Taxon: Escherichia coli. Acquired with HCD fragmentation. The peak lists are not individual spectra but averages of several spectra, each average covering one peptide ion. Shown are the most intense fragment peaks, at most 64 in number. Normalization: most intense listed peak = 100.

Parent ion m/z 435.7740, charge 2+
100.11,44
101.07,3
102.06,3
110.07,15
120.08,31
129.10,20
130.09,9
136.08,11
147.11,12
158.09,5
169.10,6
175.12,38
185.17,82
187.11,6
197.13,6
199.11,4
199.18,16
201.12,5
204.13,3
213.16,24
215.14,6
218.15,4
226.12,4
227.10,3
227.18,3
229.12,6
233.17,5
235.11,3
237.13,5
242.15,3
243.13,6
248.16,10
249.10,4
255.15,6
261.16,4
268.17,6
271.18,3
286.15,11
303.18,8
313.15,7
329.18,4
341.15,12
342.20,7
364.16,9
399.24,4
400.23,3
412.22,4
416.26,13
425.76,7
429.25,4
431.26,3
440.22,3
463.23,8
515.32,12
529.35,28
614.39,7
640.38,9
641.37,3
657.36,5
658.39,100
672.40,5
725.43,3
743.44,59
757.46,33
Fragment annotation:
m/z 101.07: Imm-Q
m/z 102.06: Imm-E
m/z 158.09: y1-NH3
m/z 175.12: y1
m/z 185.17: a2
m/z 199.18: internal LI-CO
m/z 201.12: internal VE-CO
m/z 213.16: b2
m/z 215.14: internal EL-CO
m/z 227.18: internal LI
m/z 229.12: internal VE
m/z 242.15: internal IQ
m/z 243.13: internal EL
m/z 286.15: y2-NH3
m/z 303.18: y2
m/z 342.20: b3
m/z 399.24: y3-NH3
m/z 416.26: y3
m/z 529.35: y4
m/z 640.38: y5-H2O
m/z 658.39: y5
m/z 757.46: y6
Peptide matches:
* IVELIQR | almost certain
Calculated monoisotopic mass: 869.5335 Da
Bond coverage: 6 of 6